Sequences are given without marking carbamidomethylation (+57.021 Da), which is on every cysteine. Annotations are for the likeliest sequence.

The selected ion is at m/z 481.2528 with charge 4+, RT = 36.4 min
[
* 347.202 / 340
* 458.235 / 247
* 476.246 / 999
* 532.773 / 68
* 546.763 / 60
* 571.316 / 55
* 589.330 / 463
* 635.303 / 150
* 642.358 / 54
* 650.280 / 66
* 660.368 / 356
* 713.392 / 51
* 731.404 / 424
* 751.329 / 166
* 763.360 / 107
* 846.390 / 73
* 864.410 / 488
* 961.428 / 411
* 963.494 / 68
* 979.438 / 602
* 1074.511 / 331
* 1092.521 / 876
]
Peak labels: 347.202 -> y3 +TAR, 476.246 -> y4 +E, 589.330 -> y5 +I, 660.368 -> y6 +A, 731.404 -> y7 +A, 864.410 -> b8, 979.438 -> b9 +D, 1092.521 -> b10 +L, 546.763 -> b10(2+), 458.235 -> y4-H2O, 571.316 -> y5-H2O, 642.358 -> y6-H2O, 713.392 -> y7-H2O, 961.428 -> b9-H2O, 1074.511 -> b10-H2O
Best match: EVTGAKYDDLVAAIETAR [high]
Formula: C83H136N22O30 | Mass error: +1.5 ppm | Backbone bonds with an ion: 8 of 17 | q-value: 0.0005 | Measured neutral mass: 1920.982 Da

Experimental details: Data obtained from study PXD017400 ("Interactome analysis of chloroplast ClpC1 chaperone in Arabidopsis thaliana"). The analysed material came from Arabidopsis thaliana. Sample details: material: rosette leaf, StrepTactin affinity eluate. The enzyme used for digestion was trypsin. What were the spectra measured on? Q Exactive.